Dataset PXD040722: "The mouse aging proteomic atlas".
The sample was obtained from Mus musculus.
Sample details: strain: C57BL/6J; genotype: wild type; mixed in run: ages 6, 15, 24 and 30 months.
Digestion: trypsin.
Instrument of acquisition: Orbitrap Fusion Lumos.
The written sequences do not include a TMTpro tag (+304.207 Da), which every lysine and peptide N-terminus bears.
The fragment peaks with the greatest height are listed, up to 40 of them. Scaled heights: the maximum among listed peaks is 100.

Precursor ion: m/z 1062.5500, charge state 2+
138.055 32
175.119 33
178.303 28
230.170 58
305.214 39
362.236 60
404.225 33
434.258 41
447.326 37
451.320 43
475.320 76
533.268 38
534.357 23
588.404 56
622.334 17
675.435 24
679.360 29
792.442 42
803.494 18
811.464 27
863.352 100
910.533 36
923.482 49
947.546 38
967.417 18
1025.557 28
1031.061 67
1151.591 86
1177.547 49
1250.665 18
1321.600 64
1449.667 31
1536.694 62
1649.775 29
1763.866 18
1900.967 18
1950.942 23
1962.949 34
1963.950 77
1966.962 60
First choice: GLLSQGSPLSW(diox)EETQR (0.85); alternatively something else (0.15)
Modified residues: dioxidation on W11; Molecular formula: C85[13C]7H147N23[15N]2O32; Calculated monoisotopic mass: 2123.0820 Da; Error: +1.6 ppm; Matched intensity: 49%; Bonds covered: 10 of 15
Fragment assignments:
138.055 32 none
175.119 33 y1
178.303 28 none
230.170 58 none
305.214 39 intact tag
362.236 60 b1
404.225 33 y3
434.258 41 none
447.326 37 a2
451.320 43 none
475.320 76 b2
533.268 38 y4
534.357 23 none
588.404 56 b3
622.334 17 none
675.435 24 b4
679.360 29 none
792.442 42 none
803.494 18 b5
811.464 27 none
863.352 100 y6-NH3
910.533 36 none
923.482 49 none
947.546 38 b7
967.417 18 y7
1025.557 28 none
1031.061 67 none
1151.591 86 none
1177.547 49 y9
1250.665 18 none
1321.600 64 y11
1449.667 31 y12
1536.694 62 y13
1649.775 29 y14
1763.866 18 none
1900.967 18 none
1950.942 23 none
1962.949 34 none
1963.950 77 none
1966.962 60 none